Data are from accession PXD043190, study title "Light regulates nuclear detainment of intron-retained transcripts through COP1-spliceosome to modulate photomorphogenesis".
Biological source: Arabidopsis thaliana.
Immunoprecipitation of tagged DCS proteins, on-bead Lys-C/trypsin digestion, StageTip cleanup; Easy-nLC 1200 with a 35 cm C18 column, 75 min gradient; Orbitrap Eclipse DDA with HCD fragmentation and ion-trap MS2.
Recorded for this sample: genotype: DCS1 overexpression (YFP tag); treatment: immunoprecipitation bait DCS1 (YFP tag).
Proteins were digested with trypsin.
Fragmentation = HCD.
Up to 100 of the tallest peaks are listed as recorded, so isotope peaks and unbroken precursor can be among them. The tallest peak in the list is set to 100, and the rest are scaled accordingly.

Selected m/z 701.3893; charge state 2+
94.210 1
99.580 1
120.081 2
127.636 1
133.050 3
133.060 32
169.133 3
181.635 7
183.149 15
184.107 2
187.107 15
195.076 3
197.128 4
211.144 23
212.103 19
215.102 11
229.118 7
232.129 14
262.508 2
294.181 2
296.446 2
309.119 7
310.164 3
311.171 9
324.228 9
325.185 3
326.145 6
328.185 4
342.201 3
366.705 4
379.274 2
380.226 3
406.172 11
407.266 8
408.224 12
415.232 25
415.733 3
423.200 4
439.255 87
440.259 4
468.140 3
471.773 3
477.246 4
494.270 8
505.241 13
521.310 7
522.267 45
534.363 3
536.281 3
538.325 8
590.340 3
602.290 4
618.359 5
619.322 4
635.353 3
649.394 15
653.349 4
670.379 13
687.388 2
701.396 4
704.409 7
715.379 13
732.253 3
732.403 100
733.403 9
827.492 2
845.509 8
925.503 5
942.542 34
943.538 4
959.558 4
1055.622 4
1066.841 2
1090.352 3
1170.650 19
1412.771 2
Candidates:
1. NPNPVPIPLIDVN - 99%
Modified residues: none; Precursor error: -1.7 ppm; Specificity: one end was not made by the enzyme
Fragment assignments:
mz,ion
133.060,y1
169.133,internal-PV-CO
183.149,internal-PI-CO
184.107,a2
195.076,b2-NH3
197.128,internal-PV
211.144,internal-PI
212.103,b2
215.102,y2-NH3
229.118,internal-ID
232.129,y2
294.181,internal-PVP
309.119,b3-NH3
311.171,internal-NPV
324.228,internal-IPL
326.145,b3
328.185,internal-IDV
342.201,internal-LID
406.172,b4-NH3
407.266,internal-PVPI
408.224,internal-PNPV
423.200,b4
439.255,internal-PLID
440.259,internal-PLID iso1
494.270,a5
505.241,b5-NH3
522.267,b5
534.363,internal-PIPLI
538.325,internal-PLIDV
602.290,b6-NH3
618.359,internal-PNPVPI
619.322,b6
649.394,internal-PIPLID
653.349,y6-NH3
670.379,y6
704.409,a7
715.379,b7-NH3
732.403,b7
733.403,b7 iso1
925.503,b9-NH3
942.542,b9
943.538,b9 iso1
1055.622,b10
1170.650,b11